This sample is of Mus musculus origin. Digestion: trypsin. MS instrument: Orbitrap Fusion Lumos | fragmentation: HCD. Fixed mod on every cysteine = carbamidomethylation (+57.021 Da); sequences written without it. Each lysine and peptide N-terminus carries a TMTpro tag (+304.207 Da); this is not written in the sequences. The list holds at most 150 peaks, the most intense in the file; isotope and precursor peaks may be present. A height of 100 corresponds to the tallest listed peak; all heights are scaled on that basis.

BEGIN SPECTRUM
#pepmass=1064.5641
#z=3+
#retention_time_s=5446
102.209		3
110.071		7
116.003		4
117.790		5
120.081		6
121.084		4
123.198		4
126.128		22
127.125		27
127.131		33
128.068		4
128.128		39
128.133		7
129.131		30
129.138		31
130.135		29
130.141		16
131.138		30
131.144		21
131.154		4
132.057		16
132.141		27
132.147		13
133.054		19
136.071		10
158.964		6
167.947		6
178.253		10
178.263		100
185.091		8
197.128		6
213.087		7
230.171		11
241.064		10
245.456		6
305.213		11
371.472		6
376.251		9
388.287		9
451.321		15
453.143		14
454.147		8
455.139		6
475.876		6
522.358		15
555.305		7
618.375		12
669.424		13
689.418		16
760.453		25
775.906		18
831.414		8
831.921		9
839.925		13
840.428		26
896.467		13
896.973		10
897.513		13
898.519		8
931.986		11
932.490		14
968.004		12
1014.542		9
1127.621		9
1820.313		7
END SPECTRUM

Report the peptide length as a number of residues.
Number of residues: 25.

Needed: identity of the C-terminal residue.
Lysine, symbol K.

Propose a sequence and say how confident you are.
{"ALEAAHGPGQANQEIAAMIDTEFAK": 0.99}

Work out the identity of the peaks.
| m/z | ion |
|---|---|
| 110.07 | imm(H) |
| 120.08 | imm(F) |
| 126.13 | reporter ion |
| 127.13 | reporter ion |
| 127.13 | reporter ion |
| 128.13 | reporter ion |
| 128.13 | reporter ion |
| 129.13 | reporter ion |
| 129.14 | reporter ion |
| 130.14 | reporter ion |
| 130.14 | reporter ion |
| 131.14 | reporter ion |
| 131.14 | reporter ion |
| 132.14 | reporter ion |
| 132.15 | reporter ion |
| 305.21 | cleaved tag |
| 376.25 | b1 |
| 451.32 | y1 |
| 522.36 | y2 |
| 555.31 | y7-H2O++ |
| 618.38 | b3 |
| 669.42 | y3 |
| 689.42 | b4 |
| 760.45 | b5 |
| 831.41 | b14-NH3++ |
| 831.92 | b14-NH3++ isotope |
| 839.93 | b14++ |
| 840.43 | b14++ isotope |
| 896.47 | b15++ |
| 896.97 | b15++ isotope |
| 897.51 | b6 |
| 898.52 | b6 isotope |
| 931.99 | b16++ |
| 932.49 | b16++ isotope |
| 1014.54 | y6 |
| 1127.62 | y7 |

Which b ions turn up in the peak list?
b1, b3, b4, b5, b6, b14, b15 and b16.

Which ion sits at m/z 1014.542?
For m/z 1014.542, the assignment is y6: the last 6 residues (DTEFAK), charge 1+.